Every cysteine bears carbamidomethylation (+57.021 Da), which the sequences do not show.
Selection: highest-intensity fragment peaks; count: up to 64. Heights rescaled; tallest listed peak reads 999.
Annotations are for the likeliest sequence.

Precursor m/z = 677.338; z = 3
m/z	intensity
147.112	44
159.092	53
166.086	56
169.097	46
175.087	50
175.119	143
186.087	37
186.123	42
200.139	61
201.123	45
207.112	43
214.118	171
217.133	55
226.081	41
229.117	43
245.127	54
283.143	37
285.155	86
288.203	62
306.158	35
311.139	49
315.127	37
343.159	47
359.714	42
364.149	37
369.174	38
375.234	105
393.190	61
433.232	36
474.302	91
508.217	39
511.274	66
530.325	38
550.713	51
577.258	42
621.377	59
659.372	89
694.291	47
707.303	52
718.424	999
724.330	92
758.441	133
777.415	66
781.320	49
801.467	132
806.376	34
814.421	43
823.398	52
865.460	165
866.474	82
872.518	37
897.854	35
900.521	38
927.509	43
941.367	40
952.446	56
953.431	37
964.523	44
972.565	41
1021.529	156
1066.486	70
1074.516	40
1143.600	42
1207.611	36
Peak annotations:
y1 +R	175.12
y2 +L	288.20
y3 +S	375.23
y4 +V	474.30
y5 +F	621.38
y6 +P	718.42
y6^2	359.71
y7 +M(ox)	865.46
y7^2	433.23
y8 +V	964.52
y10 +EN	1207.61
b2 +VN	214.12
b3 +A	285.16
b5 +EY	577.26
b6 +F	724.33
b7 +V	823.40
b8 +E	952.45
b9 +N	1066.49
b6-17	707.30
b7-17	806.38
a2	186.12
internal-NA	186.09
internal-SL	201.12
internal-PF-28	217.13
internal-VE	229.12
internal-PF	245.13
internal-YF-28	283.14
internal-YF	311.14
internal-NAE	315.13
internal-VEN	343.16
internal-AEY	364.15
Candidate sequences:
* VNAEYFVENVM(ox)PFVSLR (prob. 0.99)
PTMs: oxidation on M11
Molecular formula: C93H140N22O27S
Calculated monoisotopic mass: 2028.9979 Da
Explained intensity: 61%
Backbone bonds with an ion: 14 of 16
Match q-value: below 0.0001
From protein: Uncharacterized protein (A0A7M7TCT7)
Protein positions: 141-157
Taxon: Nasonia vitripennis
Order taken from the database: V1-N2, E4-Y5

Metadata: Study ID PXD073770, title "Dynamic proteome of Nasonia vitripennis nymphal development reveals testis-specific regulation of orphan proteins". organism=Nasonia vitripennis. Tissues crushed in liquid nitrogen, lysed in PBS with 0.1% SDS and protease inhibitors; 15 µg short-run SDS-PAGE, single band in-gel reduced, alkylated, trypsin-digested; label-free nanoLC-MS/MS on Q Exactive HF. The protein sample was treated with trypsin for digestion. Analysis was carried out on Q Exactive HF.